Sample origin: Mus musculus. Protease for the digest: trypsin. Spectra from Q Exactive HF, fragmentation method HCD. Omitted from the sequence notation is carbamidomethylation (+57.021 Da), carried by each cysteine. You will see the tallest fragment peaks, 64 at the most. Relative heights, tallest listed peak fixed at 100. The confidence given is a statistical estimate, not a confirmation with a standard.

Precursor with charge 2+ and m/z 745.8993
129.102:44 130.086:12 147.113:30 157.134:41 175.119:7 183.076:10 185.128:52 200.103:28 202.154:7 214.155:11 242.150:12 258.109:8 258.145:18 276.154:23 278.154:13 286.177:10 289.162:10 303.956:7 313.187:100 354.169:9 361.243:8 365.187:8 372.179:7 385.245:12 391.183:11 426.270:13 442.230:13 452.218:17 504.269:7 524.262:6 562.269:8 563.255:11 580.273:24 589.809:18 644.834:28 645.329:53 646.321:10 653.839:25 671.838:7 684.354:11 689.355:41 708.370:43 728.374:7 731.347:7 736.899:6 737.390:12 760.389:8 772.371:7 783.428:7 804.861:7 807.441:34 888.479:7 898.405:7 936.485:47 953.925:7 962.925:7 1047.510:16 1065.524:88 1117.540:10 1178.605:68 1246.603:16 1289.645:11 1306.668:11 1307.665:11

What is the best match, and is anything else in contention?
IAQLEEVKQSSMK (almost certain, 99%)

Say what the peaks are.
129.102 -> y1-18 | 130.086 -> y1-17 | 147.113 -> y1 | 157.134 -> a2 | 185.128 -> b2 | 200.103 -> internal AQ | 214.155 -> internal QL-28 | 242.150 -> internal QL | 278.154 -> y2 | 313.187 -> b3 | 365.187 -> y3 | 372.179 -> internal LEE | 426.270 -> b4 | 442.230 -> internal AQLE | 452.218 -> y4 | 524.262 -> y9-18(2+) | 562.269 -> y5-18 | 563.255 -> y5-17 | 580.273 -> y5 | 589.809 -> y10(2+) | 644.834 -> y11-18(2+) | 645.329 -> y11-17(2+) | 653.839 -> y11(2+) | 684.354 -> b6 | 689.355 -> y12(2+) | 708.370 -> y6 | 736.899 -> precursor-18(2+) | 737.390 -> precursor-17(2+) | 783.428 -> b7 | 807.441 -> y7 | 936.485 -> y8 | 1047.510 -> y9-18 | 1065.524 -> y9 | 1178.605 -> y10 | 1289.645 -> y11-17 | 1306.668 -> y11 | 1307.665 -> y11 iso1